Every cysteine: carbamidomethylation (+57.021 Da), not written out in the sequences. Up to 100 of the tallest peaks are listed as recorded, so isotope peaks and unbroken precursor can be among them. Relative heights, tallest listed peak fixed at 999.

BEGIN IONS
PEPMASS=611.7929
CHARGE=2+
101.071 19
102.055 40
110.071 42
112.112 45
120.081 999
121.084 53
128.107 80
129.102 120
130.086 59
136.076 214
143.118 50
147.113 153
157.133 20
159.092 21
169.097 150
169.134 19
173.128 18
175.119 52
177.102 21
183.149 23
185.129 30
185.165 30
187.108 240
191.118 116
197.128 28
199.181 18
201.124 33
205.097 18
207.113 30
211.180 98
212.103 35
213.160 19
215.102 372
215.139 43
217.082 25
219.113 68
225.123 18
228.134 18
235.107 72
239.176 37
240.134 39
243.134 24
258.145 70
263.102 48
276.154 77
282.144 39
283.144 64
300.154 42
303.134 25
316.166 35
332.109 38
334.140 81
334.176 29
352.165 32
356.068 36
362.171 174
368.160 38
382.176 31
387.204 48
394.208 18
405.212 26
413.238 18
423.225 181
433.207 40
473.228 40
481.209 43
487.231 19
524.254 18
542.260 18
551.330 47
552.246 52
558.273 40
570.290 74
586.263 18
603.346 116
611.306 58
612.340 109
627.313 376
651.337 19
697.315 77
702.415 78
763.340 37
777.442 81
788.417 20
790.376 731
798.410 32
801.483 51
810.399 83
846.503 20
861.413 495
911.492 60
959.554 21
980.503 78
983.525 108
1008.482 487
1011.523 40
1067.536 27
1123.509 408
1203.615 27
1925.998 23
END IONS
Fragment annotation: 147.113 -> y1, 276.154 -> y2, 423.225 -> y3, 570.290 -> y4, 627.313 -> y5, 790.376 -> y6, 861.413 -> y7, 1008.482 -> y8, 1123.509 -> y9, 215.102 -> b2, 362.171 -> b3, 433.207 -> b4, 129.102 -> y1-H2O, 130.086 -> y1-NH3, 258.145 -> y2-H2O, 405.212 -> y3-H2O, 187.108 -> a2, 334.176 -> a3, 177.102 -> int GF-CO, 191.118 -> int FA-CO, 205.097 -> int GF, 207.113 -> int AY-CO, 219.113 -> int FA, 235.107 -> int AY, 263.102 -> int DF, 334.140 -> int DFA, 352.165 -> int GFF, 368.160 -> int YGF, 382.176 -> int FAY, 481.209 -> int GFFE, 102.055 -> imm(E), 120.081 -> imm(F), 136.076 -> imm(Y), 121.084 -> imm(F) 13C
Matches: {"VDFAYGFFEK": "firm"}
Mods: none
Theoretical neutral mass: 1221.5706 Da
Bonds covered: 9 of 9
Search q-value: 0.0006
Observed mass: 1221.571 Da

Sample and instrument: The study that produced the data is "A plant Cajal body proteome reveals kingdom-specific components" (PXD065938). Species of origin: Nicotiana benthamiana. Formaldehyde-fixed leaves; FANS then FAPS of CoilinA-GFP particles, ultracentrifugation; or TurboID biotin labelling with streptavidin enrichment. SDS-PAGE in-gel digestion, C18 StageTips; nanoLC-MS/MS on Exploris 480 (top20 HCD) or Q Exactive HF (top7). Sample conditions: material: leaf nuclear fractions and isolated Cajal bodies; extract: fluorescence-activated sorted nuclei and particles, crosslink reversed; method: label-free, Orbitrap Exploris 480, top20 HCD; pooled peak list. Enzymatic digestion was performed using trypsin. Charge deconvolution was applied to those fragments whose charge was readable.